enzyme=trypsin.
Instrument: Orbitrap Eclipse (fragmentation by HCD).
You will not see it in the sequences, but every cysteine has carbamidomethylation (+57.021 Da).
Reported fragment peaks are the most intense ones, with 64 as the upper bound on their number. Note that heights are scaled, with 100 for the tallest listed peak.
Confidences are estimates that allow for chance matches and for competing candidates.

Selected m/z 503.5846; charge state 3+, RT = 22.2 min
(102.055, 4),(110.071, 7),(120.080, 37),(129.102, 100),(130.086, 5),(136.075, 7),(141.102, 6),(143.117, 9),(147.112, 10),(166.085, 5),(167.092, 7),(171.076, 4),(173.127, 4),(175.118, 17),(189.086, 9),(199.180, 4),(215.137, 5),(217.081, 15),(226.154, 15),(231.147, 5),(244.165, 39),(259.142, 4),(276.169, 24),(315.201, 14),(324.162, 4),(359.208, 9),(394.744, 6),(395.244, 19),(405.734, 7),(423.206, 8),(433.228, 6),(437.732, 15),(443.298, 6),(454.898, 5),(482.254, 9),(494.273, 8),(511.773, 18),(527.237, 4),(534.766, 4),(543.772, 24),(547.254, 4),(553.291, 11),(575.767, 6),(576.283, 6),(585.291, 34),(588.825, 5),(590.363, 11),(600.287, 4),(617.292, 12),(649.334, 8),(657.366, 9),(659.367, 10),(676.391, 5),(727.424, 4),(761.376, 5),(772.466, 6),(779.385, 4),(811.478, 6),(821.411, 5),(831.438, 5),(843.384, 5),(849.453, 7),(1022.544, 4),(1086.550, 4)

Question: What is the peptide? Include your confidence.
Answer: FKM[Oxidation]PDM[Oxidation]HFKAPK
Confidence: 0.99
Runners-up: none close

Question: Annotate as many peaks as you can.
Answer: 147.112 = y1, 244.165 = y2, 315.201 = y3, 443.298 = y4, 590.363 = y5, 727.424 = y6, 437.732 = y7++, 1086.550 = y9, 543.772 = y9++, 617.292 = y10++, 276.169 = b2, 423.206 = b3, 129.102 = y1-H2O, 130.086 = y1-NH3, 226.154 = y2-H2O, 405.734 = y7-CH4SO++, 1022.544 = y9-CH4SO, 511.773 = y9-CH4SO++, 534.766 = y9-H2O++, 585.291 = y10-CH4SO++, 259.142 = b2-NH3, 359.208 = b3-CH4SO, 482.254 = precursor-CH4SO+++, 110.071 = imm. H, 120.080 = imm. F

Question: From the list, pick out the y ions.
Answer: y1, y2, y3, y4, y5, y6, y7, y9 and y10.

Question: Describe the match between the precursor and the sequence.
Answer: Calculated m/z: 503.5845; error: +0.3 ppm.

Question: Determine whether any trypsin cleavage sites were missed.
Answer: Total missed: 2 (after K2 and K9).

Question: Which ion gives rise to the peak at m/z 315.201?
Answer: Assignment for m/z 315.201: y3, i.e. the last 3 residues (APK), charge 1+.